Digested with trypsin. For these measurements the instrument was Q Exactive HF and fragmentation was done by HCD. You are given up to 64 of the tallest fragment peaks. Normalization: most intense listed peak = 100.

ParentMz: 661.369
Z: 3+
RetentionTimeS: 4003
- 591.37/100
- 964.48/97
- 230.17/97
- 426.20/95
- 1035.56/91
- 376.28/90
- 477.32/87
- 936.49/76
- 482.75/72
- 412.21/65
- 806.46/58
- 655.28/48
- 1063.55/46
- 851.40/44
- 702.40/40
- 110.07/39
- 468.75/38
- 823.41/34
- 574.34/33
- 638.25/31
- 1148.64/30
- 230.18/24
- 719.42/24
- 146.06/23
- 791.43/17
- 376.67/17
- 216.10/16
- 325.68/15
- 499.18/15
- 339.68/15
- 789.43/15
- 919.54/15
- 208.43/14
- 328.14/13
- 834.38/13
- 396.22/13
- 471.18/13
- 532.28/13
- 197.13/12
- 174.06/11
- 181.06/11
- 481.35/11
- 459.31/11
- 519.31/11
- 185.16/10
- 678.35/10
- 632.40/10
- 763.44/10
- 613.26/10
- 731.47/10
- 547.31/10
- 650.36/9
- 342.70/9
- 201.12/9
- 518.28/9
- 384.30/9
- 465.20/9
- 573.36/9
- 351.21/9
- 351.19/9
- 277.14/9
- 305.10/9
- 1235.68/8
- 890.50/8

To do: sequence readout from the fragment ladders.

Precursor neutral mass is 1981.085 Da (m/z 661.369, charge state 3+).

y series, read from the C-terminus, starting from water plus a proton (19.018):
y1 376.28: +357.26 = K(+229.16)
y2 477.32: +101.04 = T
y3 591.37: +114.05 = N
y4 719.42: +128.05 = Q
y5 806.46: +87.04 = S
y6 919.54: +113.08 = L/I
Taking the last y ion from MH+ leaves 1062.55 = a stretch that the mass alone does not identify

The b series is read from the N-terminus and starts from a proton (1.007):
b1 174.06: +173.05 = M with the terminal +42.01
b2 305.10: +131.04 = M
b4 499.18: +194.08 = possibly G + H (order not shown)
b5 655.28: +156.10 = R
b7 851.40: +196.12 = possibly P + V (order not shown)
b8 964.48: +113.08 = L/I
b9 1063.55: +99.07 = V

Sequence with mass gaps: [Acetyl]-MM[gap 194.08]R[gap 196.12]LVLSQNTK[TMT6plex]. I and L are not distinguished.

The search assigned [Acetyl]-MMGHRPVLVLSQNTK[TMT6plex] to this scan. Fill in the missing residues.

194.08 = GH (calculated 194.080)
196.12 = PV (calculated 196.121)
Peptide mass: 1981.080 Da (calculated).

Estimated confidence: 0.99
What each peak is: 591.37 y3, 964.48 b8, 230.17 whole tag, 426.20 b7(2+), 1035.56 a9, 376.28 y1, 477.32 y2, 936.49 a8, 482.75 b8(2+), 806.46 y5, 655.28 b5, 1063.55 b9, 851.40 b7, 702.40 y4-NH3, 110.07 Imm-H, 823.41 a7, 574.34 y3-NH3, 638.25 b5-NH3, 719.42 y4, 146.06 a1, 376.67 b6(2+), 216.10 int SQ, 499.18 b4, 789.43 y5-NH3, 919.54 y6, 328.14 b5(2+), 834.38 b7-NH3, 471.18 a4, 532.28 b9(2+), 197.13 int PV, 174.06 b1, 459.31 y2-H2O, 201.12 int LS, 573.36 y3-H2O, 351.21 y4-H2O(2+), 351.19 int GHR, 305.10 b2